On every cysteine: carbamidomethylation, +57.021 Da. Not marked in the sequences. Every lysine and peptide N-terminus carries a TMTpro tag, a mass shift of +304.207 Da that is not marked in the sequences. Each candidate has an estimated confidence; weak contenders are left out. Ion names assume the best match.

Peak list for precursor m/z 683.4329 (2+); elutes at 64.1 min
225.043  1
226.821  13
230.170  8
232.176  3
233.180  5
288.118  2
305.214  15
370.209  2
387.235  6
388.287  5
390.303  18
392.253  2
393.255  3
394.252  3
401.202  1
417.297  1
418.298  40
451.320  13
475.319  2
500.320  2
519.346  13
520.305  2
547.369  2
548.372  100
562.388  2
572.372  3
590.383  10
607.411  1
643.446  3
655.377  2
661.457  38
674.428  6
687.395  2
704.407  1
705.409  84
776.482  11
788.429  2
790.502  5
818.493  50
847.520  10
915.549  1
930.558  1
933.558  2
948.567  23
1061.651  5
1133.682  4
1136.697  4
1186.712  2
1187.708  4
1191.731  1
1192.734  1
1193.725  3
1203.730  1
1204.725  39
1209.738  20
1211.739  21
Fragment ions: 451.32 y1 +K; 548.37 y2 +P; 661.46 y3 +L; 776.48 y4 +D; 847.52 y5 +A; 948.57 y6 +T; 418.30 b1 +I; 519.35 b2 +T; 590.38 b3 +A; 705.41 b4 +D; 818.49 b5 +L; 915.55 b6 +P; 643.45 y3-H2O; 930.56 y6-H2O; 572.37 b3-H2O; 687.40 b4-H2O; 390.30 a1; 562.39 a3; 790.50 a5; 674.43 precursor-H2O^2; 288.12 internal TAD; 401.20 internal TADL; 305.21 tag ion
First choice: ITADLPK
Match probability: 99%
Mods: only the fixed ones
Monoisotopic mass: 1364.8524 Da
Precursor error: -0.9 ppm
Intensity explained: 72%
Cleavages seen: 6 of 6
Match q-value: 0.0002
Species: Bdellovibrio bacteriovorus
Measured neutral mass: 1364.851 Da

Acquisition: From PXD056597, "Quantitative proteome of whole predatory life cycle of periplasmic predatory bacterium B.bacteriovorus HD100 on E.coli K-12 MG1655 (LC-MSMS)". Species sampled: Bdellovibrio bacteriovorus HD100. Conditions of this sample: strain: HD100 and K-12 MG1655; material: cell pellet; genotype: wild type; medium: Ca/HEPES buffer. Protease: trypsin. Spectra were acquired on Orbitrap Fusion Lumos.